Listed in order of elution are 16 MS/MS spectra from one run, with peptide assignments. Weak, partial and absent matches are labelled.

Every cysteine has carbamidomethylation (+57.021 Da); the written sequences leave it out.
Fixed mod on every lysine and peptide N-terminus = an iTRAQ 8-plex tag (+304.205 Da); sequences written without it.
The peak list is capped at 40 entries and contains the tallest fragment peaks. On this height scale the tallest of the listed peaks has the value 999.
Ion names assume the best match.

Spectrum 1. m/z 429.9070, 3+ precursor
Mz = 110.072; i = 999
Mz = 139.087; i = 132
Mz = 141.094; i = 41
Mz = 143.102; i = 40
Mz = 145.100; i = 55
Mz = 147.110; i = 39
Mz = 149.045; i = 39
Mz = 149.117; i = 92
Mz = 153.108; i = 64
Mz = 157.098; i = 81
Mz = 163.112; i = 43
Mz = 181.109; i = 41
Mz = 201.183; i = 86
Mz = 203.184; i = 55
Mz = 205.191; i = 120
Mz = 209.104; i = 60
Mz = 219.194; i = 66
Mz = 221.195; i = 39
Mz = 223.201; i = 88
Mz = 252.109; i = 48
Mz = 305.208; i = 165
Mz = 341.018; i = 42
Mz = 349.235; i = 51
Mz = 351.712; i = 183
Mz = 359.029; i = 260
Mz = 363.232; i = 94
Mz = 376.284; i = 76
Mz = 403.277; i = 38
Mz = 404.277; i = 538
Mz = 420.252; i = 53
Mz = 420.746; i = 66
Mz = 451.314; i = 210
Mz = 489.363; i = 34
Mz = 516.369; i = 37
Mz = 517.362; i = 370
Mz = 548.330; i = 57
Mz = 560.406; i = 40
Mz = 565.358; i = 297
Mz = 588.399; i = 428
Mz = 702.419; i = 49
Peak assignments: none
Likeliest peptide: none found
Precursor neutral mass: 1286.699 Da

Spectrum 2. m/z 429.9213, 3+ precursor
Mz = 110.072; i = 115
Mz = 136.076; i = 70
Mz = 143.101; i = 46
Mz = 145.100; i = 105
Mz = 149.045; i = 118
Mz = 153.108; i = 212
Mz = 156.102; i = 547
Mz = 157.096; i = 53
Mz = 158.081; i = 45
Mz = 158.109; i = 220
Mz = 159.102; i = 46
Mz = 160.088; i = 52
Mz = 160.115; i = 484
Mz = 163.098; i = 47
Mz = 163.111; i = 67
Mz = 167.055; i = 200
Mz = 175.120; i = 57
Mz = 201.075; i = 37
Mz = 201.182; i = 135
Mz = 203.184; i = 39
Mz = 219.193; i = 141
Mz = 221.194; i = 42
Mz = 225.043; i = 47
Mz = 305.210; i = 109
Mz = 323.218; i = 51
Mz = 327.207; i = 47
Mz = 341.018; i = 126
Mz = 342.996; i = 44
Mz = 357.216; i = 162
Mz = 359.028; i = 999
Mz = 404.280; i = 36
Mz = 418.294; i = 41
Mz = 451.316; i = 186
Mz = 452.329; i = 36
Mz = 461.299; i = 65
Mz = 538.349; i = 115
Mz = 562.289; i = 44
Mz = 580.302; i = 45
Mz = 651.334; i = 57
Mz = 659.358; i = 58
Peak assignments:
y1 451.316
y2 538.349
b3 580.302
b4 651.334
b3-H2O 562.289
intact tag 305.210
Likeliest peptide: MGSAVSK, moderate
Precursor neutral mass: 1286.742 Da

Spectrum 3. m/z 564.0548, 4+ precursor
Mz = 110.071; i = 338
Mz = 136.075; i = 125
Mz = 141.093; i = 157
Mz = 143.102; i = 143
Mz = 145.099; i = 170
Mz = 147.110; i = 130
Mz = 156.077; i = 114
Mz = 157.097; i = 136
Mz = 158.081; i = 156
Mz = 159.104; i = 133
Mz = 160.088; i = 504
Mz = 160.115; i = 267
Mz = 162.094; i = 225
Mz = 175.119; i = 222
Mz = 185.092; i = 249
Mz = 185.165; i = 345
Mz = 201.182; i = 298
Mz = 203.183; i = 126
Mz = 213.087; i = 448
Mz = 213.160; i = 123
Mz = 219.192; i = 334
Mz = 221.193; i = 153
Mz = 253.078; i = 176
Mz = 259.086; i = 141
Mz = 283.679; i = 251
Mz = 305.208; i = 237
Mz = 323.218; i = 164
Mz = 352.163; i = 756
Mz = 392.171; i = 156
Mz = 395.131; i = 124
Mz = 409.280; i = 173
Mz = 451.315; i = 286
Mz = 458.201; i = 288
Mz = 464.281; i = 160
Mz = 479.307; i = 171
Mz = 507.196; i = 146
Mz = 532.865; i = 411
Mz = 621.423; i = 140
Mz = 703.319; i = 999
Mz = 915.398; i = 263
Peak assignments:
y1 175.119
y4++ 409.280
Likeliest peptide: RPEDEVMCDKPLR, very weak; EPPPPPNYFNITMK, very weak
Precursor neutral mass: 2252.190 Da

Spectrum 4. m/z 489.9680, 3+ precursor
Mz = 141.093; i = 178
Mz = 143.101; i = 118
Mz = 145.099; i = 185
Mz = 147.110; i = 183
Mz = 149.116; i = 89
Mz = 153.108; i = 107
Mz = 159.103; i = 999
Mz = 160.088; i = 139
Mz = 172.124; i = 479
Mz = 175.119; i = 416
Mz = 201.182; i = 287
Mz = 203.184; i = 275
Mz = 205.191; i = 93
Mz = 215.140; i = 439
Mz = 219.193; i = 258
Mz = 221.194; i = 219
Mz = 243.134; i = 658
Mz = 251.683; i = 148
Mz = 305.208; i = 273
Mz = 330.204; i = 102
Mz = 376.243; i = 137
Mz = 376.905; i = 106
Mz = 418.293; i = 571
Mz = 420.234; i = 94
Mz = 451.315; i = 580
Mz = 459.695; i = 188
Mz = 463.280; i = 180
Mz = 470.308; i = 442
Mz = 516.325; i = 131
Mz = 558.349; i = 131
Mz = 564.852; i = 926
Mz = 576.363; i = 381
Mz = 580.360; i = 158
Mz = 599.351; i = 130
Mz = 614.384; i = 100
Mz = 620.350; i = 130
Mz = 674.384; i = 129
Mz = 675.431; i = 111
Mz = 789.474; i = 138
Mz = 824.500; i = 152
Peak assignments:
y1 451.315
y2 580.360
b2 463.280
b3 576.363
b4 675.431
b5 789.474
b3-H2O 558.349
Likeliest peptide: GTIVNVEK, strong
Mods: only the fixed ones
Protein match: Large ribosomal subunit protein uL6 (C7M84_012388, A0A3R7M1R2)
Protein positions: 53-60
Precursor neutral mass: 1466.882 Da

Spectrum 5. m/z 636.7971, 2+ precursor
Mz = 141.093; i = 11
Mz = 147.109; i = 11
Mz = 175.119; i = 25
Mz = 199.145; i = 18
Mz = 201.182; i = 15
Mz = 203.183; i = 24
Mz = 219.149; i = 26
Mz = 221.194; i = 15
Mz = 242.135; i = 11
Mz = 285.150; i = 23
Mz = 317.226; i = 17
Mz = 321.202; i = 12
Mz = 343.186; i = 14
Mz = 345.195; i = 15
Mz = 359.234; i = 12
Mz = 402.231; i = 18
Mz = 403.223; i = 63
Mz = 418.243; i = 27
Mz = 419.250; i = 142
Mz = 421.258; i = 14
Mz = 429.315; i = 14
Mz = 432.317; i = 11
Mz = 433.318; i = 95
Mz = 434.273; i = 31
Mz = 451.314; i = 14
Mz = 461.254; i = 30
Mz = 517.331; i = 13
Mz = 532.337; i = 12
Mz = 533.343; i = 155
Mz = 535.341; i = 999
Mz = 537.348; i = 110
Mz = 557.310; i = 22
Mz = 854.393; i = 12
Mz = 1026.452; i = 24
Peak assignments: none
Likeliest peptide: no reliable match
Precursor neutral mass: 1271.580 Da

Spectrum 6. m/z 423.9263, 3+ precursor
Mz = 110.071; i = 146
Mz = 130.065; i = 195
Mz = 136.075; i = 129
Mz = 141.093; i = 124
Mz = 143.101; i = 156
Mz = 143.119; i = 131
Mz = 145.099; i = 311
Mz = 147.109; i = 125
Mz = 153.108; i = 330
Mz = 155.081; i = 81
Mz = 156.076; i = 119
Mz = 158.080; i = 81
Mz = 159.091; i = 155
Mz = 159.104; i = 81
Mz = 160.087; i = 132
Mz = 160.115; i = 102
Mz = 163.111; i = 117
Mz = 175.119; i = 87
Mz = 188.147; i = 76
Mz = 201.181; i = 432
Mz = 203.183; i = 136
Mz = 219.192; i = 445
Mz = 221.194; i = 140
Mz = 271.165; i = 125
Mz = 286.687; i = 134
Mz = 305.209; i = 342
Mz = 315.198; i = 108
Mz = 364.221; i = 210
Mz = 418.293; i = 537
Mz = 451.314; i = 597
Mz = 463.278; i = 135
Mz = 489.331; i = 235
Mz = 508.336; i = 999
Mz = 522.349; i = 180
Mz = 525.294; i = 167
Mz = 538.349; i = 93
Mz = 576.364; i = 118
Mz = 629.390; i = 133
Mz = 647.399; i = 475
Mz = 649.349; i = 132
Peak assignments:
y1 451.314
y2 508.336
b2 463.278
b4 649.349
Likeliest peptide: SAEGLGK, moderate
Precursor neutral mass: 1268.757 Da

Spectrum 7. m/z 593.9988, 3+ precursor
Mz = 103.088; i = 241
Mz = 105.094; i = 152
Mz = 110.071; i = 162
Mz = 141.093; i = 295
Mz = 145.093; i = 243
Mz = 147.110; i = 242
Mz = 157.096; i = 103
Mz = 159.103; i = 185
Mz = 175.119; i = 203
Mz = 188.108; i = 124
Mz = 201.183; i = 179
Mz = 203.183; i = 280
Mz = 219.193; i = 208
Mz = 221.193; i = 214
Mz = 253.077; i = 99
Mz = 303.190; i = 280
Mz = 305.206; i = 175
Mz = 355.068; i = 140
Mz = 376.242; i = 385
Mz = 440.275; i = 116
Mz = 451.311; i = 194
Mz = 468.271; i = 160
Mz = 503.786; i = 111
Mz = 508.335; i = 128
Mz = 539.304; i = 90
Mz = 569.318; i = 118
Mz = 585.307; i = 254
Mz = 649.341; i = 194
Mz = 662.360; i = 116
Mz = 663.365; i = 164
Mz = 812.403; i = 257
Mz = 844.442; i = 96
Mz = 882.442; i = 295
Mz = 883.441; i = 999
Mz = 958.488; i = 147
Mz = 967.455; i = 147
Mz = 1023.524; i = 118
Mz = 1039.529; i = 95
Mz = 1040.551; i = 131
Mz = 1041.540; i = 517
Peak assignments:
y1 451.311
y2 508.335
b1 468.271
b2 569.318
b4 844.442
b5 958.488
a1 440.275
Likeliest peptide: YTFQNVQSGK, strong
Mods: only the fixed ones
Protein match: Putative nodal modulator 1 (C7M84_018003, A0A423SIM0)
Protein positions: 351-360
Precursor neutral mass: 1778.975 Da

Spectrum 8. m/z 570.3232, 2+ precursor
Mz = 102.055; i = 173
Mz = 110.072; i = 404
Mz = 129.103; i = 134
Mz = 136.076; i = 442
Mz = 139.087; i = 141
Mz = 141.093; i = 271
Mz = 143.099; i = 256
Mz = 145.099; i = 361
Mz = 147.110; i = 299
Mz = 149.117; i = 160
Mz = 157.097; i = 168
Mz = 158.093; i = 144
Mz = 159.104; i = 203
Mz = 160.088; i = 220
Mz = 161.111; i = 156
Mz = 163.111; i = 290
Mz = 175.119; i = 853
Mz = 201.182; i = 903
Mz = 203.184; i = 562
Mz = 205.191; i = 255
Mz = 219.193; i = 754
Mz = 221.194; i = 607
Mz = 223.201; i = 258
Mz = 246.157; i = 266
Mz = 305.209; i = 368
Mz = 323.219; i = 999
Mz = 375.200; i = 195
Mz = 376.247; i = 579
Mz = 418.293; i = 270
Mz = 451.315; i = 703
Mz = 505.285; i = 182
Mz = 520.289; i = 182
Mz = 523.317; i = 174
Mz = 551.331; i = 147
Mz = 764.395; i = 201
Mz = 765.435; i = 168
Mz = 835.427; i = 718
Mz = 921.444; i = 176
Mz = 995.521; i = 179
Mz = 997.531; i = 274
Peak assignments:
y1 175.119
y3 375.200
y6 764.395
b1 376.247
b2 523.317
b4 765.435
y1-NH3 158.093
imm. E 102.055
Likeliest peptide: AFLEAER, weak
Precursor neutral mass: 1138.632 Da

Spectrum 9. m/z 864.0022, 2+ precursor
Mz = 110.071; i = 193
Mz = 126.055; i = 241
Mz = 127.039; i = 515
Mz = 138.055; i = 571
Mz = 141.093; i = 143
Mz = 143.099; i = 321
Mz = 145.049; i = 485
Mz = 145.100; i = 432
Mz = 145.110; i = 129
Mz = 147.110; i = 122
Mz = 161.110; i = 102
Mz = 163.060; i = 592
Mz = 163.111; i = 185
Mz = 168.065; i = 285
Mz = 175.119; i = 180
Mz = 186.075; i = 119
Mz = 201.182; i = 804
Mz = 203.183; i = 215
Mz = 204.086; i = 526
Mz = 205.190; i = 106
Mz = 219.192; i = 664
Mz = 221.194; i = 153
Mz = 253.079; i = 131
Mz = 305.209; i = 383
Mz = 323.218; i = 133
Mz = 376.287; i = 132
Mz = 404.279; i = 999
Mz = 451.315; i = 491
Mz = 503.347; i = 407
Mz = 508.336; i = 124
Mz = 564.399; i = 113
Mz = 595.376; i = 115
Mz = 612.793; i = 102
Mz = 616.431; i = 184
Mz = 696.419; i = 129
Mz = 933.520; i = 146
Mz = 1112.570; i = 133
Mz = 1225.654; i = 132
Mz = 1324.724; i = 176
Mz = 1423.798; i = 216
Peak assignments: none
Likeliest peptide: unknown
Precursor neutral mass: 1725.990 Da

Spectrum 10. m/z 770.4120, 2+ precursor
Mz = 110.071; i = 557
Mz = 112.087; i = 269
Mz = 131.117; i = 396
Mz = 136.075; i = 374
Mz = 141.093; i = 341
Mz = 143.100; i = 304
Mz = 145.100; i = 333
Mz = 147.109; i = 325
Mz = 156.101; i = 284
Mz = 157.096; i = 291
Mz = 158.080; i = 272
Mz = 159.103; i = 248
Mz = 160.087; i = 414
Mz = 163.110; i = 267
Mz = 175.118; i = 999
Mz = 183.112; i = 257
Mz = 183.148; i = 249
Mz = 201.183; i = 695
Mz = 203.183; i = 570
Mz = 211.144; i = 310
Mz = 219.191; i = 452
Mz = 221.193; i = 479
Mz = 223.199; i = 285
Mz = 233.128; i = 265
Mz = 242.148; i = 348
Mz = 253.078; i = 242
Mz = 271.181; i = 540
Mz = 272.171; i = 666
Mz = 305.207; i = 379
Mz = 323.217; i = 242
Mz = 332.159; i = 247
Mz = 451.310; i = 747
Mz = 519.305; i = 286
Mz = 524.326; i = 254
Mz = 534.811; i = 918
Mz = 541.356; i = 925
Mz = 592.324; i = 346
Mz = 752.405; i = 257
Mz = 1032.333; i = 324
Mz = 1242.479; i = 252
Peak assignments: none
Likeliest peptide: no confident match
Precursor neutral mass: 1538.809 Da

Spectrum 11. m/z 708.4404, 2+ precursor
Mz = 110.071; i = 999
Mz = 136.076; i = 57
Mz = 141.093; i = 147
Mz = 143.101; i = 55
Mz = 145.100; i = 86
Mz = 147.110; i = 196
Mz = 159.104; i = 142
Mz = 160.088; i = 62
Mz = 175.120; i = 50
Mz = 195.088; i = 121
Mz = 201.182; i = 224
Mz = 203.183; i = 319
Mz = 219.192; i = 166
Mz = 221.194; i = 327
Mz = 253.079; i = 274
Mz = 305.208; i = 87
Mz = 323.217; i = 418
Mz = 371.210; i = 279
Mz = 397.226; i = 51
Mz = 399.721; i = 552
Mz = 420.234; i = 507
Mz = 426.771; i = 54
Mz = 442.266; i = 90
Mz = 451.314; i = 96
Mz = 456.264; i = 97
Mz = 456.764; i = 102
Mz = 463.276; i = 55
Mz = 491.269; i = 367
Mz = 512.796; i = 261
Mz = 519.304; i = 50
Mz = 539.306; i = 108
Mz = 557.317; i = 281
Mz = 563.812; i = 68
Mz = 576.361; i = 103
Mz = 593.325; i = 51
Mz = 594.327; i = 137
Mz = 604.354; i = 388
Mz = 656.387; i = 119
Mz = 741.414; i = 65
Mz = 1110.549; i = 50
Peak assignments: none
Likeliest peptide: unassigned
Precursor neutral mass: 1414.866 Da

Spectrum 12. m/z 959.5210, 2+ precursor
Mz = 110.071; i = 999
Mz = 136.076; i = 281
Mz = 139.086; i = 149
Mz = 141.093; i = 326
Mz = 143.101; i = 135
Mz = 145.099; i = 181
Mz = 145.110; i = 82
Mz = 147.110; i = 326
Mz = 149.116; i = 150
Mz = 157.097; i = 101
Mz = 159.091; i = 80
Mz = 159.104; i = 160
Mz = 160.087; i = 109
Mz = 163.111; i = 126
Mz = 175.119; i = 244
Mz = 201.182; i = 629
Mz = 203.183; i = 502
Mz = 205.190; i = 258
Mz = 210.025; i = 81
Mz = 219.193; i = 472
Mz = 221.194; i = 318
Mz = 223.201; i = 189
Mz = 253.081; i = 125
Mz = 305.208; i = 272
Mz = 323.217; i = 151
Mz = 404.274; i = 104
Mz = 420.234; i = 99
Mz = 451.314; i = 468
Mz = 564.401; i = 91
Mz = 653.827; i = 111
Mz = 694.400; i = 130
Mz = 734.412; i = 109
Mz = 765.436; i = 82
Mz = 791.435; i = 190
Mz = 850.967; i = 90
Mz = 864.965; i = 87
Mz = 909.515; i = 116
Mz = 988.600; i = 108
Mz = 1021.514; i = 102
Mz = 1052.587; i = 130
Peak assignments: none
Likeliest peptide: no reliable match
Precursor neutral mass: 1917.027 Da

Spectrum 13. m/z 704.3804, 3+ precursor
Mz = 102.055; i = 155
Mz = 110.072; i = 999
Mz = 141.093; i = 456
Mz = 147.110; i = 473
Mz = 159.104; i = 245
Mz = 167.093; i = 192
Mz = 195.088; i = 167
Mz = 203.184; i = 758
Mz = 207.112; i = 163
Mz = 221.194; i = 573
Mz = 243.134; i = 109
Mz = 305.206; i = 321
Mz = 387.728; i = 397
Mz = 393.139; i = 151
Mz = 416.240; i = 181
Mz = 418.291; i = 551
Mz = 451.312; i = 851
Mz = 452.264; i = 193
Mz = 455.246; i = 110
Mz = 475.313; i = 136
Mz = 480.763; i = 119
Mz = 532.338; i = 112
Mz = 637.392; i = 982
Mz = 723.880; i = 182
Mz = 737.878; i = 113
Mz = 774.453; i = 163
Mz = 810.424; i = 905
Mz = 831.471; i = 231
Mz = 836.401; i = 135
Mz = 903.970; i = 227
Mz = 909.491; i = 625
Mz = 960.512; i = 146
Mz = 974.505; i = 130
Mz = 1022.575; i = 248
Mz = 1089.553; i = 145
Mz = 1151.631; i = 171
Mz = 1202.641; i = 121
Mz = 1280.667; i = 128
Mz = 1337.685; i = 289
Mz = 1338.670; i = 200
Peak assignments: none
Likeliest peptide: unknown
Precursor neutral mass: 2110.119 Da

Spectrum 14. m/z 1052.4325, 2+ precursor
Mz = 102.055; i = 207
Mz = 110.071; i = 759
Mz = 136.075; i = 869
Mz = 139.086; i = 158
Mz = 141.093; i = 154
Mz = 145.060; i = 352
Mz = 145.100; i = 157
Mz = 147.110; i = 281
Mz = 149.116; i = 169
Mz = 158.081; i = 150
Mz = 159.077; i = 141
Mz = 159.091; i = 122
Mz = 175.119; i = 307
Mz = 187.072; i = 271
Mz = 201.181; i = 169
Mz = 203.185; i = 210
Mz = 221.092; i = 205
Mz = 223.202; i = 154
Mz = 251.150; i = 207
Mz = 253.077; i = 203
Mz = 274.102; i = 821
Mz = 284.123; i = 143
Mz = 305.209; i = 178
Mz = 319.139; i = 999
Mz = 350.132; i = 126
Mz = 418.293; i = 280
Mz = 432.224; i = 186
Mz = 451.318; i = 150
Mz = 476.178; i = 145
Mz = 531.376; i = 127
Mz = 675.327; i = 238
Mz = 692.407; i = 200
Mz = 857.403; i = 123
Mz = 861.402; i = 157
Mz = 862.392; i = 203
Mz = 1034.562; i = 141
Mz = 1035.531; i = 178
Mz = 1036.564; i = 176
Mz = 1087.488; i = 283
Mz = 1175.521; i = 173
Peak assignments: none
Likeliest peptide: unknown
Precursor neutral mass: 2102.850 Da

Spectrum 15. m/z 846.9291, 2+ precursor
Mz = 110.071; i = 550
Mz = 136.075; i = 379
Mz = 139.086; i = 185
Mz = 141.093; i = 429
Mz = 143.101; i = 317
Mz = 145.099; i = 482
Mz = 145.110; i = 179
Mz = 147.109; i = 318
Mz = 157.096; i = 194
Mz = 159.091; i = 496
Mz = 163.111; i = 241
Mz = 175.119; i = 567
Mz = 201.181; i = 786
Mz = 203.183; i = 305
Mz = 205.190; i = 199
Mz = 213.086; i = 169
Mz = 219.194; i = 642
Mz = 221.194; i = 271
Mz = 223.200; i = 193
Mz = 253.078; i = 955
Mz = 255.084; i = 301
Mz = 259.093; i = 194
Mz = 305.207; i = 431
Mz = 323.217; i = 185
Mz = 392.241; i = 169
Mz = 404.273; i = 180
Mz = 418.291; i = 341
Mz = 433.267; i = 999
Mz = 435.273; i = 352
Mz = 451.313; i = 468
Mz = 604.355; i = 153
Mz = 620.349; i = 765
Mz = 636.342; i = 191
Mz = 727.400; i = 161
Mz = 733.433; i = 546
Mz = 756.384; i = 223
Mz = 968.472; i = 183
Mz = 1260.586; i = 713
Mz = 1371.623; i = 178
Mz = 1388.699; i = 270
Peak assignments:
y1 175.119
y3 435.273
y10 1260.586
b1 433.267
imm. Y 136.075
Likeliest peptide: QPSSFYEDIFR, weak
Precursor neutral mass: 1691.844 Da

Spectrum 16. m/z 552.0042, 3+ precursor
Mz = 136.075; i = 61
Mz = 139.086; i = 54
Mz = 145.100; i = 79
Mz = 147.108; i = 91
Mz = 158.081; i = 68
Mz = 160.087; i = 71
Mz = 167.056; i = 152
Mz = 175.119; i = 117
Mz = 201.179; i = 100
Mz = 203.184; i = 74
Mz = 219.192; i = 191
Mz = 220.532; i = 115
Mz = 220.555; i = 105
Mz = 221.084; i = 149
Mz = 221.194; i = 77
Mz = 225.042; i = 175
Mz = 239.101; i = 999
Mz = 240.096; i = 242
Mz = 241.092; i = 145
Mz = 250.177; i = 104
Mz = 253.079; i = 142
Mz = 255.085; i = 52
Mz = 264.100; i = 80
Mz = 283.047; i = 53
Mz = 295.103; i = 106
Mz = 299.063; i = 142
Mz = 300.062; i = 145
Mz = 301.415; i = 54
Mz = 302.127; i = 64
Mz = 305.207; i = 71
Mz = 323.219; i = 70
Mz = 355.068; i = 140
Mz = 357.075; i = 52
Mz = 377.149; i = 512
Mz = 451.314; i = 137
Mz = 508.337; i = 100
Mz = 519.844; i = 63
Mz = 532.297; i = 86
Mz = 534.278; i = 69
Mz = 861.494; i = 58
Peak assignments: none
Likeliest peptide: unassigned
Precursor neutral mass: 1652.991 Da

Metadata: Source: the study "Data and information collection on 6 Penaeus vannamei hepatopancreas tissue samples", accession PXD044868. This sample is of Penaeus vannamei origin. The sample: material: hepatopancreas; treatment: white spot syndrome virus infection; time: 12 h post infection. The proteins underwent trypsin digestion. The data come from Q Exactive HF.